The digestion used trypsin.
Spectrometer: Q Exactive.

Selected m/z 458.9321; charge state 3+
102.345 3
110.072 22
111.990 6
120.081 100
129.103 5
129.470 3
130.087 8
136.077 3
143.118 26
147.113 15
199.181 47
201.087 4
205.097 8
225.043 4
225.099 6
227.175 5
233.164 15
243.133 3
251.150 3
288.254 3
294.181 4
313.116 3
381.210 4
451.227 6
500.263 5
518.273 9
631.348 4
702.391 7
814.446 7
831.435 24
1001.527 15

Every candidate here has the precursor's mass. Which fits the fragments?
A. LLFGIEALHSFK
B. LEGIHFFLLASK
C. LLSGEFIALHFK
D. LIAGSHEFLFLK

A; LLFGIEALHSFK. b and y ions matched: 9 for A, 3 for B, 5 for C and 3 for D.

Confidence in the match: high, 99%
Fragment matches:
y1 +K	147.11
y2 +F	294.18
y3 +S	381.21
y4 +H	518.27
y5 +L	631.35
y6 +A	702.39
y7 +E	831.44
y9 +GI	1001.53
b2 +LL	227.18
y1-H2O	129.10
y1-NH3	130.09
y4-H2O	500.26
a2	199.18
internal EA	201.09
internal FG	205.10
internal HS	225.10
internal IE	243.13
internal LH	251.15
internal EALH	451.23
imm H	110.07
imm F	120.08